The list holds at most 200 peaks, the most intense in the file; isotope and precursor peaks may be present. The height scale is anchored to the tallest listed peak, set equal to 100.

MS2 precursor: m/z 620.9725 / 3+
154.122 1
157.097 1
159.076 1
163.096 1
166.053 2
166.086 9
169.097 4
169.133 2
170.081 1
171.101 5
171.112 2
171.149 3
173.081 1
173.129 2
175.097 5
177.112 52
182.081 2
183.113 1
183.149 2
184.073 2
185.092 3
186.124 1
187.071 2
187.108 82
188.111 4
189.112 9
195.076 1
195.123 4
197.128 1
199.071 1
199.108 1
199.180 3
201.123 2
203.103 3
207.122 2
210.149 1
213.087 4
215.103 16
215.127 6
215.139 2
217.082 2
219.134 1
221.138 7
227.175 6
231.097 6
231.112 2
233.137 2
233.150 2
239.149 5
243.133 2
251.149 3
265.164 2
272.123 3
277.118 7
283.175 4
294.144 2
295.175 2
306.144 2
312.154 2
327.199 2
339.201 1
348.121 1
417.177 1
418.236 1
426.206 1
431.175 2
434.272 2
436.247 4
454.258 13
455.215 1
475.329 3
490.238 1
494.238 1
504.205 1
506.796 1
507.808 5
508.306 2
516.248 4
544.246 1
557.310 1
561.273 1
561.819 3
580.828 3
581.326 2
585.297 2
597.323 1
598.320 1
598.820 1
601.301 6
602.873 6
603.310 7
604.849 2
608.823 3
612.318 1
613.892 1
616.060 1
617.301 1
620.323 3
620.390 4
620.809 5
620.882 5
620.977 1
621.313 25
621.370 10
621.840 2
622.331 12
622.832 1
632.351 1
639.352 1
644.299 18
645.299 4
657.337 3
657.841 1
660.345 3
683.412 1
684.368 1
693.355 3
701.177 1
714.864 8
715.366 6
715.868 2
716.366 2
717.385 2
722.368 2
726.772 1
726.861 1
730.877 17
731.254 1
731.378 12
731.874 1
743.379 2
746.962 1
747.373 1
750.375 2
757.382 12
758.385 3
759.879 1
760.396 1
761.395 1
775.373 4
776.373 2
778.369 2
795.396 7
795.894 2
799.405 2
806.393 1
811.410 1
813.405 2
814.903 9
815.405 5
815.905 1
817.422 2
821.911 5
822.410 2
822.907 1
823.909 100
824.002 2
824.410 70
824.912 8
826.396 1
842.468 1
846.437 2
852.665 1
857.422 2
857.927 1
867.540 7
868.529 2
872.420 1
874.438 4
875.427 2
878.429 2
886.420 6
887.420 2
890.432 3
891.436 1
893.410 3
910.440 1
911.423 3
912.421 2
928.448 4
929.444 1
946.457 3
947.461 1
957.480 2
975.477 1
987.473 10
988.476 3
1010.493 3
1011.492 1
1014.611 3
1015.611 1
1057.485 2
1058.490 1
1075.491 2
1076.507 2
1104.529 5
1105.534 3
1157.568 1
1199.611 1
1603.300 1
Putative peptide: DVGEFRAVTELGRPDAE
Conf.: secure, 99%
Next best: none close
Mods: none | Chemical formula: C79H125N23O29 | Precursor error: -3.1 ppm | Matched intensity: 53% | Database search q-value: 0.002 | Source protein: HLA class II histocompatibility antigen, DRB1 beta chain (HLA-DRB1, P01911) | Residues: 72-88 | Taxon: Homo sapiens | Observed mass: 1859.896 Da | Residues the ladder does not order: D1-V2, P14-D15
Interpreted peaks:
823.909  y15(2+)
187.108  a2
824.410  y15(2+) isotope
644.299  y6
730.877  y13(2+)
215.103  b2
731.378  y13(2+) isotope
757.382  y7
987.473  y9
814.903  y15-H2O(2+)
824.912  y15(2+) 2nd isotope
277.118  int EF
795.396  y14(2+)
886.420  y8
231.097  int TE
1104.529  b10
815.405  y15-H2O(2+) isotope
821.911  b15(2+)
213.087  int PD
645.299  y6 isotope
874.438  b8
188.111  a2 isotope
775.373  b7
988.476  y9 isotope
185.092  int PD-CO
203.103  int TE-CO
272.123  b3
1105.534  b10 isotope
657.337  y12(2+)
758.385  y7 isotope
431.175  y4
822.410  b15(2+) isotope
795.894  y14(2+) isotope
201.123  int VT
243.133  int EL
857.422  b16(2+)
813.405  b15-NH3(2+)
887.420  y8 isotope
173.129  int VT-CO
187.071  int GE
722.368  y13-NH3(2+)
215.139  int EL-CO
171.112  int AV
776.373  b7 isotope
294.144  y5(2+)
957.480  b9-H2O
657.841  y12(2+) isotope
1157.568  y11
975.477  b9
157.097  int VG
490.238  int GEFR
1199.611  b11-H2O
620.977  precursor(3+)
747.373  a7
815.905  y15-H2O(2+) 2nd isotope
822.907  b15(2+) 2nd isotope
731.874  y13(2+) 2nd isotope
857.927  b16(2+) isotope
159.076  int GE-CO
183.113  int VT-H2O
494.238  y9(2+)
426.206  int GRPD

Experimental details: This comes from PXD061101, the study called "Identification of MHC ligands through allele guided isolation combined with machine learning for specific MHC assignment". Organism(s): Homo sapiens. The workflow contained no protease digestion step. Mass spectrometer: Q Exactive. Fragmentation method: HCD.